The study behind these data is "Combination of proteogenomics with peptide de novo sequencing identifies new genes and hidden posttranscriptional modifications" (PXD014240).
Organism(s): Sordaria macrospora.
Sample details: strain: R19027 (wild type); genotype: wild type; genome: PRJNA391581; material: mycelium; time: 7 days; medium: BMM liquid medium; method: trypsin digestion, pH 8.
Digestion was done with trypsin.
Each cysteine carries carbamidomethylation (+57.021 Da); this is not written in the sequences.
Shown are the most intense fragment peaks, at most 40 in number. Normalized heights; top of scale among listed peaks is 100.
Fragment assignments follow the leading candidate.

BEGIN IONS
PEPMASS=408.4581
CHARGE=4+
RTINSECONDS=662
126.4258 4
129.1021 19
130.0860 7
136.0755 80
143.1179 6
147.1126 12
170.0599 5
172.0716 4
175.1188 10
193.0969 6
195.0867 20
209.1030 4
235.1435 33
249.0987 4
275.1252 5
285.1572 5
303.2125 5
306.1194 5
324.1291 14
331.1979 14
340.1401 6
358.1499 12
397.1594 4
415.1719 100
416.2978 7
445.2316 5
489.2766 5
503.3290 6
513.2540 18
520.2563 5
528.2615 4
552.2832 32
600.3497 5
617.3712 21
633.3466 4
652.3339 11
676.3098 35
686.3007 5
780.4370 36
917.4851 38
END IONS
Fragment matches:
m/z 147.11: y1
m/z 303.21: y2
m/z 416.30: y3
m/z 503.33: y4
m/z 617.37: y5
m/z 780.44: y6
m/z 917.49: y7
m/z 552.28: y9^2+
m/z 195.09: b2
m/z 358.15: b3
m/z 415.17: b4
m/z 528.26: b5
m/z 129.10: y1-H2O
m/z 130.09: y1-NH3
m/z 600.35: y5-NH3
m/z 340.14: b3-H2O
m/z 397.16: b4-H2O
m/z 306.12: internal GEH-H2O
m/z 324.13: internal GEH
m/z 136.08: imm. Y
Call: HGYGLGEHYNSLRK, confident, 99%
PTMs: none
Chemical formula: C72H107N23O21
Theoretical neutral mass: 1629.8012 Da
Bond coverage: 11 of 13
Protein match: OTU domain-containing protein (SMACR_08372, A0A8S8ZPL2)
Organism: Sordaria macrospora
Measured neutral mass: 1629.803 Da